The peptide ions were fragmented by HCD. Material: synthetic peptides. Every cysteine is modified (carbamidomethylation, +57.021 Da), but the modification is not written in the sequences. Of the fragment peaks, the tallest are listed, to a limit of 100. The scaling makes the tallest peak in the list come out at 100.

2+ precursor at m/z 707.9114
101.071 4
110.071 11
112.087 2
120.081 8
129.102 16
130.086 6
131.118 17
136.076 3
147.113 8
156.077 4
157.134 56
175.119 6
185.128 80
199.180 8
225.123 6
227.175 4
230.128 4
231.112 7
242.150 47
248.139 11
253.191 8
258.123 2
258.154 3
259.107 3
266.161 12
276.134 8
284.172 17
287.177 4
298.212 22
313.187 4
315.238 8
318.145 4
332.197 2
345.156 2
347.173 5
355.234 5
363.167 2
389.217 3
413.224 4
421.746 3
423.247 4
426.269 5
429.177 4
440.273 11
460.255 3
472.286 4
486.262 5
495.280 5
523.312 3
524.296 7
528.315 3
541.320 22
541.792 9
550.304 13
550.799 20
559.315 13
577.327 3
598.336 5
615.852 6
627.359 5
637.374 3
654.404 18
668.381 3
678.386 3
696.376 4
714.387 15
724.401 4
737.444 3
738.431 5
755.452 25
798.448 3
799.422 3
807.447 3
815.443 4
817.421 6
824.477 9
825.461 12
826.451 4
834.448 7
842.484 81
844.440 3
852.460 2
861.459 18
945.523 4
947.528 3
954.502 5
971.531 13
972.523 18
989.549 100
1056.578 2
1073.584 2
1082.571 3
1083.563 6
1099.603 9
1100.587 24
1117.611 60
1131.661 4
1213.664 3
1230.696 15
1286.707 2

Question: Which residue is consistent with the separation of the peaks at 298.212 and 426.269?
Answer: gap=128.057; residue=glutamine (Q); residue mass=128.059

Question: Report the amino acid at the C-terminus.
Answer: Residue: lysine (K).

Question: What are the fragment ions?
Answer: {"101.071": "Q immonium", "110.071": "H immonium", "112.087": "R-NH3 immonium", "120.081": "F immonium", "129.102": "y1-H2O+", "130.086": "y1-NH3+", "147.113": "y1+", "157.134": "a2+", "185.128": "b2+", "199.180": "int(LI-CO)", "227.175": "int(LI)", "242.150": "int(IQ)", "248.139": "int(QF-CO)", "258.154": "int(TR)", "266.161": "y2-H2O+", "276.134": "int(QF)", "284.172": "y2+", "298.212": "b3+", "345.156": "int(QFS-H2O)", "355.234": "int(LIQ)", "363.167": "int(QFS)", "389.217": "int(IQF)", "421.746": "y7++", "423.247": "y3-NH3+", "426.269": "b4+", "440.273": "y3+", "472.286": "int(TLTR)", "495.280": "y8++", "523.312": "y4-H2O+", "524.296": "y4-NH3+", "541.320": "y4+", "550.304": "y9-H2O++", "550.799": "y9-NH3++", "559.315": "y9++", "615.852": "y10++", "637.374": "y5-NH3+", "654.404": "y5+", "737.444": "y6-H2O+", "738.431": "y6-NH3+", "755.452": "y6+", "824.477": "y7-H2O+", "825.461": "y7-NH3+", "842.484": "y7+", "972.523": "y8-NH3+", "989.549": "y8+", "1099.603": "y9-H2O+", "1100.587": "y9-NH3+", "1117.611": "y9+", "1131.661": "b10+", "1213.664": "y10-NH3+", "1230.696": "y10+"}

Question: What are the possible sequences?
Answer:
#1 ALIQFSTLTRHK (confidence 0.99)

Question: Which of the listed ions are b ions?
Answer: b2, b3, b4 and b10.

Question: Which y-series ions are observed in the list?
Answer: y1, y2, y3, y4, y5, y6, y7, y8, y9 and y10.